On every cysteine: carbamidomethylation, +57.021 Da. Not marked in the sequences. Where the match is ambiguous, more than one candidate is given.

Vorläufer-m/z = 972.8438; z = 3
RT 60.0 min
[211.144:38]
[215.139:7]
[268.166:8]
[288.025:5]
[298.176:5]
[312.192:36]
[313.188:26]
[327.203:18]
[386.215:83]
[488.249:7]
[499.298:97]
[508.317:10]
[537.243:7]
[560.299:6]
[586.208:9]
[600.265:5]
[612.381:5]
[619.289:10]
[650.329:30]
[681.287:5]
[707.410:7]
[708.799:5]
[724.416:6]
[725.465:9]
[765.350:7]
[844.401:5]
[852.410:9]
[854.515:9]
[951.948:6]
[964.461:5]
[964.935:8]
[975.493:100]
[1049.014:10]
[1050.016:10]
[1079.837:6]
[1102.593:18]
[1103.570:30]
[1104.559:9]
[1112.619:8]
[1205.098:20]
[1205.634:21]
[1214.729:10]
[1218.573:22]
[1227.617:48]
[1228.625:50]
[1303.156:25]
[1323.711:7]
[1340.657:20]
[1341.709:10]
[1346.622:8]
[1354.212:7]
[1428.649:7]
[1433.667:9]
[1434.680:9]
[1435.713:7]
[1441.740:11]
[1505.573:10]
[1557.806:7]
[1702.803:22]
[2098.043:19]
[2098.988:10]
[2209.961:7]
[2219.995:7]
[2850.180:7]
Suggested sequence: PLTPVPSKPPVTPATSQDQPLDLSMGSR
Certainty: high
Cleavages seen: 13 of 27
Observed mass: 2915.510 Da
Order not fixed by the main ion series: P1-L2, P4-V5, P6-K8, V11-T12, P13-T15, D18-Q19, P20-L21, S24-R28
Labelled peaks:
- y5+, 537.243
- y6+, 650.329
- y7+, 765.350
- y9+, 975.493
- y9++, 488.249
- y11+, 1218.573
- y12+, 1346.622
- y13+, 1433.667
- y16+, 1702.803
- y18++, 951.948
- y20++, 1049.014
- y23++, 1205.098
- y25++, 1303.156
- b2+, 211.144
- b3+, 312.192
- b5+, 508.317
- b12+, 1214.729
- y21-NH3++, 1104.559
- int LT, 215.139
- int TPV, 298.176
- int PSK, 313.188
- int PATSQD, 600.265
- y13+ M+1, 1434.680

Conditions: Organism(s): Homo sapiens. Cleavage enzyme: trypsin. Fragmentation used: HCD.